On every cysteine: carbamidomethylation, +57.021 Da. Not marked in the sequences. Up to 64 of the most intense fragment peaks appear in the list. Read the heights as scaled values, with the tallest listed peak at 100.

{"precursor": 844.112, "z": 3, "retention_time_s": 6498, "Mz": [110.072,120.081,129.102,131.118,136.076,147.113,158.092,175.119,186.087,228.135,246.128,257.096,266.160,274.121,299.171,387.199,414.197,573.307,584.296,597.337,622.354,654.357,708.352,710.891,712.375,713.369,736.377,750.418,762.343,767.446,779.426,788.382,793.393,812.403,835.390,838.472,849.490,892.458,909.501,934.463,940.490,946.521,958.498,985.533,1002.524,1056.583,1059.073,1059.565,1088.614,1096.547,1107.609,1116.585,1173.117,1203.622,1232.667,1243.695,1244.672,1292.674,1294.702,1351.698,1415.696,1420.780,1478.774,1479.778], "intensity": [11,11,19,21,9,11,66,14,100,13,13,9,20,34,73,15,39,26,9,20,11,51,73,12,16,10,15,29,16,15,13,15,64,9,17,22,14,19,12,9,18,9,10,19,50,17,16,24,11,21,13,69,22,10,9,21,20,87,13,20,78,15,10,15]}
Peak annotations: 175.12 (y1), 573.31 (y7), 736.38 (y8), 793.39 (y9), 892.46 (y10), 1096.55 (y12), 1292.67 (y14), 1420.78 (y15), 710.89 (y15++), 779.43 (y16++), 909.50 (y18++), 1002.52 (y20++), 1059.07 (y21++), 1116.59 (y22++), 1173.12 (y23++), 186.09 (b2), 299.17 (b3), 414.20 (b4), 584.30 (b6), 158.09 (a2), 266.16 (int HK), 110.07 (Imm-H), 120.08 (Imm-F), 136.08 (Imm-Y)
Sequence: NAIDLGEFIHKPVGFVGYGGVGGAR
Posterior probability: 0.99
Monoisotopic mass: 2529.3128 Da; Intensity explained: 50%; Bond coverage: 15 of 24; Observed mass: 2529.314 Da; Order not fixed by the main ion series: N1-A2, F8-I9, P12-V13, G14-F15, G19-A24
Likely also present: LCPDM[Oxidation]AFAIGPLPDR, charge 2, m/z 844.91; its peaks: 274.12 (b2), 387.20 (y3), 597.34 (y5), 654.36 (y6), 838.47 (y8), 1056.58 (y10), 1203.62 (y11), 1415.70 (y13)

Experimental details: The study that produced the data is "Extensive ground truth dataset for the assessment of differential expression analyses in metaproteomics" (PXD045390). The peptides come from proteins digested with trypsin. Fragmentation by HCD; spectra measured on Orbitrap Exploris 480.